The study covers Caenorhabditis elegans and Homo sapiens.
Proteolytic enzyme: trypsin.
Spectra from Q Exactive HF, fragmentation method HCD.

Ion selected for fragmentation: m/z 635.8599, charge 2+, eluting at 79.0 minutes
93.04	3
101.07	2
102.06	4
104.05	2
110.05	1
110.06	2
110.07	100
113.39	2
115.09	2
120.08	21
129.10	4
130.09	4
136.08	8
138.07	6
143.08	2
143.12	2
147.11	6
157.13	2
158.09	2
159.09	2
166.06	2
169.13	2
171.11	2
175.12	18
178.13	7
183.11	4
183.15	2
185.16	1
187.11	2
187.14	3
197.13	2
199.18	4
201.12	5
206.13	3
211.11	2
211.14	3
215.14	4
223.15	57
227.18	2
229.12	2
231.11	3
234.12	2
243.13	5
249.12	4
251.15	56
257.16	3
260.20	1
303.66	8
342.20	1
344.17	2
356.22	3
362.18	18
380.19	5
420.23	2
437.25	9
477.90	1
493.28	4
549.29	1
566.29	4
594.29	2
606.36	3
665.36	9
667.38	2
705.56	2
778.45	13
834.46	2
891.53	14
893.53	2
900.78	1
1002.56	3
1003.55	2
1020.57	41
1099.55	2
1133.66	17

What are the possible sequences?
1) HLELLVEYVR (prob. 0.99)

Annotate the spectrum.
- imm(E), 102.06
- imm(H), 110.07
- imm(Y), 136.08
- y1-NH3, 158.09
- y1, 175.12
- internal LL-CO, 199.18
- internal VE-CO, 201.12
- internal VE-H2O, 211.11
- internal LE-CO, 215.14
- a2, 223.15
- internal LL, 227.18
- internal VE, 229.12
- internal LE, 243.13
- b2, 251.15
- y2-NH3, 257.16
- internal LEL, 356.22
- b3-H2O, 362.18
- b3, 380.19
- y3-NH3, 420.23
- y3, 437.25
- b4, 493.28
- y4, 566.29
- b5, 606.36
- y5, 665.36
- y6, 778.45
- b7, 834.46
- y7, 891.53
- y8-H2O, 1002.56
- y8-NH3, 1003.55
- y8, 1020.57
- y9, 1133.66

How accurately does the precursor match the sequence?
Theoretical m/z = 635.8613, thus error = -2.3 ppm.